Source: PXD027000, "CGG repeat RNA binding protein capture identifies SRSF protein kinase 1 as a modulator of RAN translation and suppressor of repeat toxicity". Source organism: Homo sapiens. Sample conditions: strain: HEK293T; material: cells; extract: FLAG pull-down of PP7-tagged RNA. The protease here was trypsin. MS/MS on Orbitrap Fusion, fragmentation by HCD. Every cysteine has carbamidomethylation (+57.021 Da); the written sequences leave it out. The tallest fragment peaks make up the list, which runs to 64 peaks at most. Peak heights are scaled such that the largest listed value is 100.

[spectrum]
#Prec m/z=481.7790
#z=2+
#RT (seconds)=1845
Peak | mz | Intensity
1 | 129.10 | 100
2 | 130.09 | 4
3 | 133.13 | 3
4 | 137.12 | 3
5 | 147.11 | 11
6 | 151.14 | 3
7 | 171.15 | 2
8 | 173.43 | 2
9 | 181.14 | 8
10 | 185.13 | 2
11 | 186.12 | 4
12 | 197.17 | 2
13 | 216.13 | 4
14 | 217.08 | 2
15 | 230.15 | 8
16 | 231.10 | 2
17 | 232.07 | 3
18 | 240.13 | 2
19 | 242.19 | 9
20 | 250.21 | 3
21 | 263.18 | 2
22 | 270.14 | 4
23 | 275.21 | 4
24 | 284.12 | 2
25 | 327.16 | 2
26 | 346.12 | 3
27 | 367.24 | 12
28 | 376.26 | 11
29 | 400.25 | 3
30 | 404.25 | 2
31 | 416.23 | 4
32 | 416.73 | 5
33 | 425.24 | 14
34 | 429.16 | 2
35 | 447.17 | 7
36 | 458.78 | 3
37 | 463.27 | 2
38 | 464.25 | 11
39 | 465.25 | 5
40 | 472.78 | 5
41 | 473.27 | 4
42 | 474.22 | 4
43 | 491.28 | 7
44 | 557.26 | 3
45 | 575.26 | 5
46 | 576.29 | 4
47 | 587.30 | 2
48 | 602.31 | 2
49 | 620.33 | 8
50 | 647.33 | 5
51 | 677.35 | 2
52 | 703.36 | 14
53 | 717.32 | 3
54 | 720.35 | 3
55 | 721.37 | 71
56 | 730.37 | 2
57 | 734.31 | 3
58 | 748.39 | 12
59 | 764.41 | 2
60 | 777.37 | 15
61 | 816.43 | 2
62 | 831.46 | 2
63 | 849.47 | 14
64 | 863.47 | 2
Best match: IKTEDTKK
ID confidence: 99%
Modified residues: none | Molecular formula: C41H75N11O15 | Monoisotopic mass: 961.5444 Da | Share of listed intensity explained: 68% | From protein: DNA topoisomerase 1 (TOP1, P11387) | Location: 152-159 | Organism: Homo sapiens | Residues the ladder does not order: none
Peaks accounted for: {"129.10": "y1-H2O", "130.09": "y1-NH3", "147.11": "y1", "217.08": "int DT", "230.15": "int KT", "231.10": "int TE", "242.19": "b2", "275.21": "y2", "346.12": "int TED", "376.26": "y3", "416.23": "y7-H2O++", "416.73": "y7-NH3++", "425.24": "y7++", "447.17": "int TEDT", "472.78": "parent-H2O++", "473.27": "parent-NH3++", "474.22": "int KTED", "491.28": "y4", "587.30": "b5", "602.31": "y5-H2O", "620.33": "y5", "703.36": "y6-H2O", "721.37": "y6", "831.46": "y7-H2O", "849.47": "y7"}